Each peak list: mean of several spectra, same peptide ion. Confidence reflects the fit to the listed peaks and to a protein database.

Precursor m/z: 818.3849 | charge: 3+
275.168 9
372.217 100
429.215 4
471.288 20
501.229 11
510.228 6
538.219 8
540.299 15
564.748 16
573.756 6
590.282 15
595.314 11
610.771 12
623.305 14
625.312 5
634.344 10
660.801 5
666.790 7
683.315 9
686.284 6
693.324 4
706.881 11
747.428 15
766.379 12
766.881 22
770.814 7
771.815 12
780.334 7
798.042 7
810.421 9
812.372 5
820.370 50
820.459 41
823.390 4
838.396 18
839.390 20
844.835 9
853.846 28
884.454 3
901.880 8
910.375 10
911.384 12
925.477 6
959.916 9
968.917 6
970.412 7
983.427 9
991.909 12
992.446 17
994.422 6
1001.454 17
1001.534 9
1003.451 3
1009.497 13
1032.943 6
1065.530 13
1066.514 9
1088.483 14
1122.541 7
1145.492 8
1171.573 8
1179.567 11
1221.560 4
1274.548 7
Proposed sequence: SAVDHLSQYSGEGGGGGM[+15.9949]LYVPAGK
Assignment confidence: confident, 99%
Other contenders: nothing close
PTMs: oxidation on M18 | Formula: C105H161N29O37S | Calculated monoisotopic mass: 2452.1329 Da | Stretches of unproven order: S1-H5, S7-Q8, A23-K25
Fragment annotation:
275.168 9 y3
372.217 100 y4
429.215 4 unassigned
471.288 20 y5
501.229 11 b9++
510.228 6 b5
538.219 8 unassigned
540.299 15 unassigned
564.748 16 b11-NH3++
573.756 6 unassigned
590.282 15 y13++
595.314 11 a6
610.771 12 unassigned
623.305 14 b6
625.312 5 unassigned
634.344 10 y6
660.801 5 unassigned
666.790 7 unassigned
683.315 9 y15++
686.284 6 b14-NH3++
693.324 4 unassigned
706.881 11 unassigned
747.428 15 y7
766.379 12 unassigned
766.881 22 unassigned
770.814 7 unassigned
771.815 12 b17-NH3++
780.334 7 b17++
798.042 7 unassigned
810.421 9 unassigned
812.372 5 p-H2O+++
820.370 50 b8-H2O
820.459 41 unassigned
823.390 4 unassigned
838.396 18 b8
839.390 20 unassigned
844.835 9 b18-H2O++
853.846 28 b18++
884.454 3 unassigned
901.880 8 b19-NH3++
910.375 10 b19++
911.384 12 unassigned
925.477 6 unassigned
959.916 9 unassigned
968.917 6 unassigned
970.412 7 unassigned
983.427 9 b9-H2O
991.909 12 b20++
992.446 17 unassigned
994.422 6 unassigned
1001.454 17 b9
1001.534 9 y11-CH4SO
1003.451 3 unassigned
1009.497 13 unassigned
1032.943 6 b21-NH3++
1065.530 13 y11
1066.514 9 unassigned
1088.483 14 b10
1122.541 7 y12
1145.492 8 b11
1171.573 8 unassigned
1179.567 11 y13
1221.560 4 unassigned
1274.548 7 b12

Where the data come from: The analysed material came from Zea mays. Frag. method: CID.